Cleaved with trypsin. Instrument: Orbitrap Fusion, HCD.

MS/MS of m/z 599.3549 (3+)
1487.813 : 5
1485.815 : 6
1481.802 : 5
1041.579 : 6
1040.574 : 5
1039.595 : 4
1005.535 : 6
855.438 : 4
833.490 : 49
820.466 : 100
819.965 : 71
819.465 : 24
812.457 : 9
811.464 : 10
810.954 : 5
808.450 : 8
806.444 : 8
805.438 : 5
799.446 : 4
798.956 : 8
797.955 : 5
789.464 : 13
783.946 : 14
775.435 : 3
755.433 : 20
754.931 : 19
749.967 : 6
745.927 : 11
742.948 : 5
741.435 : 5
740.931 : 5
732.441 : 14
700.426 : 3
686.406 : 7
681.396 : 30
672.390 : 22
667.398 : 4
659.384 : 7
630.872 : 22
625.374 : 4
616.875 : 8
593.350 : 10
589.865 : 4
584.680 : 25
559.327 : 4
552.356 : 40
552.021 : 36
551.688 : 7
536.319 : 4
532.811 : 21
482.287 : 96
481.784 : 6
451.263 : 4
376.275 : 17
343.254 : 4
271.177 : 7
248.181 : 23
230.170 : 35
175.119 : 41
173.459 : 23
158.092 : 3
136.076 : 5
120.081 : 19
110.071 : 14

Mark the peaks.
175.119 [y1 +R], 536.319 [y4 +TFI], 732.441 [y6 +PV], 833.490 [y7 +T], 1005.535 [y9 +GD], 755.433 [y11^2+ +FK(tmt)], 482.287 [b5^2+], 532.811 [b6^2+ +T], 630.872 [b8^2+ +PV], 681.396 [b9^2+ +T], 754.931 [b10^2+ +F], 811.464 [b11^2+ +I], 158.092 [y1-17], 271.177 [y2-17], 672.390 [b9-18^2+], 745.927 [b10-18^2+], 593.350 [prec-18^3+], 120.081 [F immonium], 230.170 [intact tag]

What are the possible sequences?
(tmt)-GFK(tmt)GDTPVTFIR - 99%

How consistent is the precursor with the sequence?
The error is +1.7 ppm relative to the theoretical m/z of 599.3539.

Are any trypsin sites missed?
The sequence shows 1: after K3.